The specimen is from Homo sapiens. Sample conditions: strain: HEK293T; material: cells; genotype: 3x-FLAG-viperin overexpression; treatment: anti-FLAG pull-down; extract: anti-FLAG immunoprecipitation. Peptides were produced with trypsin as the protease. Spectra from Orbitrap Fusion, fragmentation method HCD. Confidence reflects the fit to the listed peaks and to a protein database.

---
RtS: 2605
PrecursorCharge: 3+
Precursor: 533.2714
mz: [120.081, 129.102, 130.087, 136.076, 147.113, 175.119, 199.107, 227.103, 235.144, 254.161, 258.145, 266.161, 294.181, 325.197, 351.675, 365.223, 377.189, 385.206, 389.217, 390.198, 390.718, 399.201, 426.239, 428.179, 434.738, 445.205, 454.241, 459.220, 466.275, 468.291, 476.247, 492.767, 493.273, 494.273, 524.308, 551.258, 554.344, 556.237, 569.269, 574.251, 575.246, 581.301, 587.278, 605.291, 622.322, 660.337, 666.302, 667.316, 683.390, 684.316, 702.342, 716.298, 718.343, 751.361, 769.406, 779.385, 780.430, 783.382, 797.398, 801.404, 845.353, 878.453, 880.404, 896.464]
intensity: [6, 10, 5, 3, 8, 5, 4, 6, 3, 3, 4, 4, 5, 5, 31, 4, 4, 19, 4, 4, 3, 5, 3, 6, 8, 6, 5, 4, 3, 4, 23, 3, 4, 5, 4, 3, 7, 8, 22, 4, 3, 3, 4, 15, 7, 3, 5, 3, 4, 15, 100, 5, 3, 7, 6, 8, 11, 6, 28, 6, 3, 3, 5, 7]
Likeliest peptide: HKEVSCLVPESNQK
Certainty: 99%
Close rivals: nothing close
PTMs: none
Theoretical neutral mass: 1596.7930 Da
Precursor mass error: -0.4 ppm
Intensity explained: 64%
Bond coverage: 10 of 13
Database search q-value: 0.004
Organism: Homo sapiens
Residues whose order the peaks leave open: H1-K2, E3-V4, N12-Q13
Peak identities: 147.11 = y1, 389.22 = y3, 476.25 = y4, 605.29 = y5, 702.34 = y6, 351.68 = y6²⁺, 801.40 = y7, 266.16 = b2, 494.27 = b4, 581.30 = b5, 684.32 = b6, 797.40 = b7, 399.20 = b7²⁺, 896.46 = b8, 129.10 = y1-H2O, 130.09 = y1-NH3, 258.15 = y2-NH3, 459.22 = y4-NH3, 587.28 = y5-H2O, 377.19 = b3-H2O, 666.30 = b6-H2O, 779.39 = b7-H2O, 390.20 = b7-H2O²⁺, 878.45 = b8-H2O, 466.28 = a4, 769.41 = a7, 199.11 = internal PE-CO, 227.10 = internal PE, 428.18 = internal PESN, 556.24 = internal PESNQ